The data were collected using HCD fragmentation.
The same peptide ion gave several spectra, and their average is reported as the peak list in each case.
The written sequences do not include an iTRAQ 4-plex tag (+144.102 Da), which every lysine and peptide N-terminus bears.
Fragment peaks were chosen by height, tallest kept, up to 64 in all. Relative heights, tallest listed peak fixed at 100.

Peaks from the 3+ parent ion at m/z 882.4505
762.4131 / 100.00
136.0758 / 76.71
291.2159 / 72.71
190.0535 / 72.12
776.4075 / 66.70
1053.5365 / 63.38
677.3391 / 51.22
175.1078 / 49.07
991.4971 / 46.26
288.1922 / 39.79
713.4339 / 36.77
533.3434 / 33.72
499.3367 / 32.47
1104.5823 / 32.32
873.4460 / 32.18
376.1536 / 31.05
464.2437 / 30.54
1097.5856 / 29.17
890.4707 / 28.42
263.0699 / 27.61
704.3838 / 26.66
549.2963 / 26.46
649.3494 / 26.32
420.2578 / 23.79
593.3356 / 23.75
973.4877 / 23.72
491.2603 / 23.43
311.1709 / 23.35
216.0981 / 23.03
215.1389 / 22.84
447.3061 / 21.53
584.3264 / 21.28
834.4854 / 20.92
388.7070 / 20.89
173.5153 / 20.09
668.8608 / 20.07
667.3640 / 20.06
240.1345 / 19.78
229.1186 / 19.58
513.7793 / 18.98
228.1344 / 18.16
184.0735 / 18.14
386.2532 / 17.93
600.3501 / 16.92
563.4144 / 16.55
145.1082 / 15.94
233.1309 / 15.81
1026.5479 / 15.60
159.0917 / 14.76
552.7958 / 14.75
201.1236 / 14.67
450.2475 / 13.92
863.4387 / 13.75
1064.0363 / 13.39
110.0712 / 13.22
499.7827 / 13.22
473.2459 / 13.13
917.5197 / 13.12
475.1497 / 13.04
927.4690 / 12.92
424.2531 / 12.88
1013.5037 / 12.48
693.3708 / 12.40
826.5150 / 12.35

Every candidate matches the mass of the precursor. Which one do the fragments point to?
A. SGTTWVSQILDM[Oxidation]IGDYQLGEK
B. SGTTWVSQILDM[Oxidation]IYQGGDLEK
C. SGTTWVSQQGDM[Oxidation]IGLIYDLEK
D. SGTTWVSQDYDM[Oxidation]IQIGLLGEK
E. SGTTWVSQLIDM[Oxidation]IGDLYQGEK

Answer: B, SGTTWVSQILDM[Oxidation]IYQGGDLEK. Matched b and y ions stand at 9 for A, 12 for B, 8 for C, 7 for D and 9 for E.

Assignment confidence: high, 99%
Assigned peaks: y(1) = 291.2159; y(2) = 420.2578; y(3) = 533.3434; y(6) = 762.4131; y(7) = 890.4707; y(8) = 1053.5365; b(4) = 491.2603; b(5) = 677.3391; b(6) = 776.4075; b(7) = 863.4387; b(8) = 991.4971; b(9) = 1104.5823; y(7)-NH3 = 873.4460; b(4)-H2O = 473.2459; b(8)-H2O = 973.4877; a(5) = 649.3494; int LD-CO = 201.1236; int SQ = 216.0981; int LD = 229.1186; int DM[Oxidation] = 263.0699; int LDM[Oxidation] = 376.1536; imm(Y) = 136.0758; imm(W) = 159.0917; intact tag = 145.1082